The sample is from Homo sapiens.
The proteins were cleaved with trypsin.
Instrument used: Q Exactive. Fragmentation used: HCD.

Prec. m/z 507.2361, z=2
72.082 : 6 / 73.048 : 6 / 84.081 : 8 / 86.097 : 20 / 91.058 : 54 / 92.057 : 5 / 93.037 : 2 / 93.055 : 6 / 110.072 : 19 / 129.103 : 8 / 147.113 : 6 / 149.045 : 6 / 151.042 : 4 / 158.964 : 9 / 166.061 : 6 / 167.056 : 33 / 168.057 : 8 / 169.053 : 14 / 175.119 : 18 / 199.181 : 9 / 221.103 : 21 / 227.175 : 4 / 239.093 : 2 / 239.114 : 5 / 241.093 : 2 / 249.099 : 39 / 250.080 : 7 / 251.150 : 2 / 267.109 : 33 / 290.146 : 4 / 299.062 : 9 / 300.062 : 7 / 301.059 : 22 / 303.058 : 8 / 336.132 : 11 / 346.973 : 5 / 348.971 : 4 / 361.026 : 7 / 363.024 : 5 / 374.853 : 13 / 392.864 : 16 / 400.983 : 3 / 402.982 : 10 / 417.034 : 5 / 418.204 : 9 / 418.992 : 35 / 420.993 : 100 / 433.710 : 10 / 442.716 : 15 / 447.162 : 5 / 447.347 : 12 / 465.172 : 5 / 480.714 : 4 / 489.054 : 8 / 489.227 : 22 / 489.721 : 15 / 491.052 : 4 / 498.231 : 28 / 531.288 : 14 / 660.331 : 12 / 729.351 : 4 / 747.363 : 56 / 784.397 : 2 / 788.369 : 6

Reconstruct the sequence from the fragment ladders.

The precursor appears at m/z 507.2361 with charge 2+; its neutral mass is 1012.458 Da.

We read the y series from the C-terminus, starting from water plus a proton (19.018):
y1 175.119: +156.101 = R
y2 290.146: +115.027 = D
y3 418.204: +128.058 = Q
y4 531.288: +113.084 = L/I
y5 660.331: +129.043 = E
y6 747.363: +87.032 = S
From the last y ion up to MH+: 266.10 = a gap, perhaps E + H

Reading, N- to C-terminus: [266.10]SELQDR (unresolved stretches are given as masses). L stands for leucine or isoleucine, which have the same mass.

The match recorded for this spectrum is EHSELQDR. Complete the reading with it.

EH accounts for the 266.10 gap (calc. 266.102).
The peptide's calculated mass is 1012.457 Da.

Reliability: near certain
Fragment matches: 175.12 -> y(1) | 290.15 -> y(2) | 418.20 -> y(3) | 531.29 -> y(4) | 660.33 -> y(5) | 747.36 -> y(6) | 442.72 -> y(7)++ | 267.11 -> b(2) | 729.35 -> y(6)-H2O | 433.71 -> y(7)-H2O++ | 249.10 -> b(2)-H2O | 336.13 -> b(3)-H2O | 465.17 -> b(4)-H2O | 239.11 -> a(2) | 498.23 -> parent-H2O++ | 86.10 -> imm L/I | 110.07 -> imm H